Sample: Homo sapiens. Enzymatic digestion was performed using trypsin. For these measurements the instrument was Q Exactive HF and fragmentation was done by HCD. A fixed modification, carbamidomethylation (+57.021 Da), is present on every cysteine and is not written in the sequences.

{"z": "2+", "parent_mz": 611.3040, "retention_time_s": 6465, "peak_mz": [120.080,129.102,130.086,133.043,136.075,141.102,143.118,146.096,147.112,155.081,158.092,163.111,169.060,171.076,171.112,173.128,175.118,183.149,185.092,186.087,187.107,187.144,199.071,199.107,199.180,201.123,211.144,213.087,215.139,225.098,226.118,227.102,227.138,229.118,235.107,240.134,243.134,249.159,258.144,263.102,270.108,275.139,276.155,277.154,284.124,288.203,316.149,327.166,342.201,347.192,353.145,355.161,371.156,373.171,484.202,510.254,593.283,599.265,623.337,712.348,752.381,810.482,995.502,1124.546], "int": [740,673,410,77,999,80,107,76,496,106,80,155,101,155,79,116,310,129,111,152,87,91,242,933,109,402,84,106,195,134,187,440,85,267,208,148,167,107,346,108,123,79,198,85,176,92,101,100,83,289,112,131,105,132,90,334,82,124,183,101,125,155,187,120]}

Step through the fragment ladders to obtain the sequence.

The neutral mass of the precursor (m/z 611.3040, 2+) is 1220.593 Da.

y series, C-terminal residue first, counted from water plus a proton (19.018):
y1 147.112: +128.094 = K
y2 276.155: +129.043 = E
y3 347.192: +71.037 = A
y4 510.254: +163.062 = Y
y5 623.337: +113.083 = L/I
y6 752.381: +129.044 = E
y? 995.502: +243.121 = maybe D + K, or R + S; order not shown
y? 1124.546: +129.044 = E
Remaining mass between the last y ion and MH+: 97.05 = P

From a start of one proton (1.007), the b ions read from the N-terminal end:
b2 227.102: +226.095 = maybe E + P; order not shown
b3 284.124: +57.022 = G
b4 371.156: +87.032 = S
b6 599.265: +228.109 = maybe D + L/I, or E + V, or M + P; order not shown
b7 712.348: +113.083 = L/I

Across the two ladders, b 371.156 to the complement of y 752.381: 99.07 = V

The matched peptide is PEGSVELYAEK, calculated mass 1220.592 Da. The steps do not tell L from I, so the letters chosen there are not shown by the ladders.

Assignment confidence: very strong, 99%
Peaks accounted for: y(1)-H2O (129.102) | y(1)-NH3 (130.086) | imm. Y (136.075) | y(1) (147.112) | internal-SV (187.107) | a(2) (199.107) | internal-VE-CO (201.123) | internal-EL-CO (215.139) | b(2) (227.102) | internal-VE (229.118) | internal-YA (235.107) | internal-EL (243.134) | internal-LY-CO (249.159) | y(2)-H2O (258.144) | y(2) (276.155) | internal-LY (277.154) | b(3) (284.124) | internal-SVE (316.149) | internal-VEL (342.201) | y(3) (347.192) | b(4)-H2O (353.145) | b(4) (371.156) | internal-EGSV (373.171) | y(4) (510.254) | b(6) (599.265) | y(5) (623.337) | b(7) (712.348) | y(6) (752.381) | y(9) (995.502) | y(10) (1124.546)